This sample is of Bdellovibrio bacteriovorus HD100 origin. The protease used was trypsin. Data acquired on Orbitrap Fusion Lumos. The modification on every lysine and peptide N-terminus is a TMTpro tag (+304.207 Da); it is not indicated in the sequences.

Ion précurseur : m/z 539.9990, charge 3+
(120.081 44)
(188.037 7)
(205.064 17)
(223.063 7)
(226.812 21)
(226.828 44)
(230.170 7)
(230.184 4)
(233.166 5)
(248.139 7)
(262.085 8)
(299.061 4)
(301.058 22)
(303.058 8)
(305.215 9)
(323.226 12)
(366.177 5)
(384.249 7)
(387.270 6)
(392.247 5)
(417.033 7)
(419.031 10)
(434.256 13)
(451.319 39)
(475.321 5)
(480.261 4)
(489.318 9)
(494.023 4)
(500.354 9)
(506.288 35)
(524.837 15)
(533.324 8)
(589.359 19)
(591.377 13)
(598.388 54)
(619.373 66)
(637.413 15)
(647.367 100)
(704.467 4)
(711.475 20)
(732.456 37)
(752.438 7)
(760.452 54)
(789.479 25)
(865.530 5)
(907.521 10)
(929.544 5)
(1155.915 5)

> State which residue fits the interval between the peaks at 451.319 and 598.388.
Taking the difference yields 147.069, in agreement with phenylalanine (F), residue mass 147.068.

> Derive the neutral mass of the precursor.
Neutral mass = 3 × (m/z − 1.00728) = 1616.975 Da.

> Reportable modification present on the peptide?
None.

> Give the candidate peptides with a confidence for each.
EVNLFLFK
Confidence: 99%

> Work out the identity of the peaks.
{"imm. F": 120.081, "whole tag": 305.215, "b1": 434.256, "y1": 451.319, "b2": 533.324, "y2": 598.388, "a3": 619.373, "b3": 647.367, "y3": 711.475, "a4": 732.456, "b4": 760.452, "b5": 907.521}

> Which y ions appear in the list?
y1, y2 and y3.

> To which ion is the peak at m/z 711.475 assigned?
m/z 711.475, ion y3, the last 3 residues (LFK), charge 1+.

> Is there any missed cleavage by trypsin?
No, none.